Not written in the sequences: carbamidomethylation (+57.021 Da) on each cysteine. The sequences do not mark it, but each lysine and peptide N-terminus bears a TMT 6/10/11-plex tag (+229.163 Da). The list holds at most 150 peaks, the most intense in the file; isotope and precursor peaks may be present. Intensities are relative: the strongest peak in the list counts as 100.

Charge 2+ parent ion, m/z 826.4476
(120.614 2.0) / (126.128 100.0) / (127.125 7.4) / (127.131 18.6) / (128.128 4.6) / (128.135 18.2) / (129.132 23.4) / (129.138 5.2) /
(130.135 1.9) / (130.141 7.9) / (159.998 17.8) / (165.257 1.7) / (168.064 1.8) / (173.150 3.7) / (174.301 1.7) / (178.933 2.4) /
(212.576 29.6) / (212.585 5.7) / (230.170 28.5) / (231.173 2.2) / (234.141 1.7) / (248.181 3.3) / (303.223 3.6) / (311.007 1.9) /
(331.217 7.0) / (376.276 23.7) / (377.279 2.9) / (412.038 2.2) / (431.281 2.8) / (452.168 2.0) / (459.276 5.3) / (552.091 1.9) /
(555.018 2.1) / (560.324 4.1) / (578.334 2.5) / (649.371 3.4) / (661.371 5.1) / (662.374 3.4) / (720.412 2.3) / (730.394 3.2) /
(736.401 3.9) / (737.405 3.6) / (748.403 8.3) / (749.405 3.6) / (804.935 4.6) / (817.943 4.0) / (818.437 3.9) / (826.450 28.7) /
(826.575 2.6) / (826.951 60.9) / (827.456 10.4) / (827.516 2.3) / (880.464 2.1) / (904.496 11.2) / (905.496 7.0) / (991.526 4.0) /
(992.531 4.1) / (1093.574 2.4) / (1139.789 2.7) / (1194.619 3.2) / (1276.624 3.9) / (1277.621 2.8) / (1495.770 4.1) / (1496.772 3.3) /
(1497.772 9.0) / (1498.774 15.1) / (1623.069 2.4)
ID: TQTTSPASASDK (very strong)
Error: -1.4 ppm
Backbone bonds with an ion: 9 of 11
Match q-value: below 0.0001
Organism: Synechococcus elongatus
Neutral mass: 1650.881 Da
Residues the ladder does not order: P6-A7, S10-D11
Fragment assignments: [(376.276, "y1"), (578.334, "y3"), (649.371, "y4"), (736.401, "y5"), (904.496, "y7"), (991.526, "y8"), (331.217, "b1"), (459.276, "b2"), (560.324, "b3"), (661.371, "b4"), (748.403, "b5"), (1276.624, "b11"), (730.394, "b5-18"), (303.223, "a1"), (431.281, "a2"), (720.412, "a5"), (826.450, "parent(2+)"), (230.170, "tag ion"), (126.128, "reporter"), (127.125, "reporter"), (127.131, "reporter"), (128.128, "reporter"), (128.135, "reporter"), (129.132, "reporter"), (129.138, "reporter"), (130.135, "reporter"), (130.141, "reporter"), (231.173, "tag ion isotope"), (377.279, "y1 isotope"), (662.374, "b4 isotope"), (737.405, "y5 isotope"), (749.405, "b5 isotope"), (905.496, "y7 isotope"), (992.531, "y8 isotope"), (1277.621, "b11 isotope")]

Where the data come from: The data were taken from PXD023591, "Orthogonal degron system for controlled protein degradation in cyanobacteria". The origin of the sample is Synechococcus elongatus PCC 7942 = FACHB-805. Conditions of this sample: strain: PCC 7942; method: TMT labelling, nanoLC-MS/MS Q Exactive HF-X, HCD DDA; mixed conditions: uninduced, 2 h induced, 4 h induced degron system (3 replicates each). Enzyme used for proteolysis: trypsin.